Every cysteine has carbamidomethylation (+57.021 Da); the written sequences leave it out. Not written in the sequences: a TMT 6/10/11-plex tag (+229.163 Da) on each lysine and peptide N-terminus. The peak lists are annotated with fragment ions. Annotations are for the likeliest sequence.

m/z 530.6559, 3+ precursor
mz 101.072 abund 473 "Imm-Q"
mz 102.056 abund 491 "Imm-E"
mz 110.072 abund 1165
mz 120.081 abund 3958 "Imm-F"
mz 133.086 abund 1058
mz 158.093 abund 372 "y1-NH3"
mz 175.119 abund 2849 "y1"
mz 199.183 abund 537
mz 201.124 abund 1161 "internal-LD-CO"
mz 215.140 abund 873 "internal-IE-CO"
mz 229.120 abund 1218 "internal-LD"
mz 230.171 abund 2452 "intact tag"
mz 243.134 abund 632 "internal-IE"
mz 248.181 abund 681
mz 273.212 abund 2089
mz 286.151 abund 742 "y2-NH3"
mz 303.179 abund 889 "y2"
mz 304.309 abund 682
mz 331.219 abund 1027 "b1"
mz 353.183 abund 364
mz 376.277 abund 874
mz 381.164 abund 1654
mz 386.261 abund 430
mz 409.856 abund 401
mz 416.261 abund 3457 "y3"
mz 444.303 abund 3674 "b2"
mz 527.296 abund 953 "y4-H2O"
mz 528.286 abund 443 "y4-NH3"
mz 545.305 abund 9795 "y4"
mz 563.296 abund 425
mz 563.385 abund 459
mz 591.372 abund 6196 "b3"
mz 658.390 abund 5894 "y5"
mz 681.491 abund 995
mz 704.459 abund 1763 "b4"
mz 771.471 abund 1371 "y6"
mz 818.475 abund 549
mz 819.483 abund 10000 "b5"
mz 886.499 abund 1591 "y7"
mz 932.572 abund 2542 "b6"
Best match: TIFLDLIELQR (confidence 0.99)
Molecular formula: C71[13C]4H125N16[15N]O20; Mass error: +4.2 ppm; Matched intensity: 84%; Neutral mass: 1588.946 Da

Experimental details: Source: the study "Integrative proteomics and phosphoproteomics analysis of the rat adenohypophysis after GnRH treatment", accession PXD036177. organism=Rattus norvegicus. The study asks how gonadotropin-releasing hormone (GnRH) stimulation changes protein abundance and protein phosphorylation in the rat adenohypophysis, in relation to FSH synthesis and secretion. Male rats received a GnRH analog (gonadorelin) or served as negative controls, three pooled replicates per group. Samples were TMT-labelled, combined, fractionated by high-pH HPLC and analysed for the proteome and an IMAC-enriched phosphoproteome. Experimental condition: material: adenohypophysis; multiplexed conditions: negative control and GnRH (gonadorelin) treated. Cleavage enzyme: trypsin. Fragmentation by HCD; spectra measured on Q Exactive HF.